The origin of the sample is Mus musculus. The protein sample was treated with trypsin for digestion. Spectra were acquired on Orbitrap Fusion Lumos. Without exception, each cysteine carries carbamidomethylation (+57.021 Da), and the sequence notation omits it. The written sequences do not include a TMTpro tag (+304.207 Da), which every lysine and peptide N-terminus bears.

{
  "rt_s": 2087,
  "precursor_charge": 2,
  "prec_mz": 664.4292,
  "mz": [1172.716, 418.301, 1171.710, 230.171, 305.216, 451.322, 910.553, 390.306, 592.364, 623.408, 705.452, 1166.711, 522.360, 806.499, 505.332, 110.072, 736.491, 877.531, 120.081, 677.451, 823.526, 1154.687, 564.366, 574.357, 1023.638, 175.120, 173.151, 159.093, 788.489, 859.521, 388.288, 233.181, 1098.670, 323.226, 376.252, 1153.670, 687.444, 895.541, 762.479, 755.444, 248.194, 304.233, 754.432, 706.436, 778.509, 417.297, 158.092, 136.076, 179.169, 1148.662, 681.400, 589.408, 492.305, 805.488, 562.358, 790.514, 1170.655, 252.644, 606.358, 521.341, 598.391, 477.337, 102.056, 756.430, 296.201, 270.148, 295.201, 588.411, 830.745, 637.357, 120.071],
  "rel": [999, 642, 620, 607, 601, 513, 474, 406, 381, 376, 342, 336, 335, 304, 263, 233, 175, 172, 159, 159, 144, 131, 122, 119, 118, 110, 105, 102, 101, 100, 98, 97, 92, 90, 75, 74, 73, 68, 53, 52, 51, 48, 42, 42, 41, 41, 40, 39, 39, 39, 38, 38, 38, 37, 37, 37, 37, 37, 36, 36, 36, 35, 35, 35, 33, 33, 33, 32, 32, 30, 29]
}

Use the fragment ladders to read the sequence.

A precursor at m/z 664.4292 with charge 2+ means a neutral mass of 1326.844 Da.

We read the y series from the C-terminus, starting from water plus a proton (19.018):
y1 451.322: +432.304 = K(+304.21)
y2 522.360: +71.038 = A
y3 623.408: +101.048 = T
y4 736.491: +113.083 = L/I
y5 823.526: +87.035 = S
y6 910.553: +87.027 = S
MH+ minus the last y ion: 417.30 = L/I with the terminal +304.21

b ladder, starting at 1.007 for a proton, read from the N-terminus:
b1 418.301: +417.294 = L/I with the terminal +304.21
b2 505.332: +87.031 = S
b3 592.364: +87.032 = S
b4 705.452: +113.088 = L/I
b5 806.499: +101.047 = T
b6 877.531: +71.032 = A
Subtracting water and the last b ion from MH+: 432.31 = K(+304.21)

The spectrum matches ISSLTAK, whose calculated mass is 1326.837 Da. The mass differences alone cannot distinguish L from I.

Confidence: high, 99%
Assignments: 451.322 y1 +K | 522.360 y2 +A | 623.408 y3 +T | 736.491 y4 +L | 823.526 y5 +S | 910.553 y6 +S | 418.301 b1 +I | 505.332 b2 +S | 592.364 b3 +S | 705.452 b4 +L | 806.499 b5 +T | 877.531 b6 +A | 574.357 b3-18 | 687.444 b4-18 | 788.489 b5-18 | 859.521 b6-18 | 390.306 a1 | 477.337 a2 | 564.366 a3 | 677.451 a4 | 778.509 a5 | 305.216 intact tag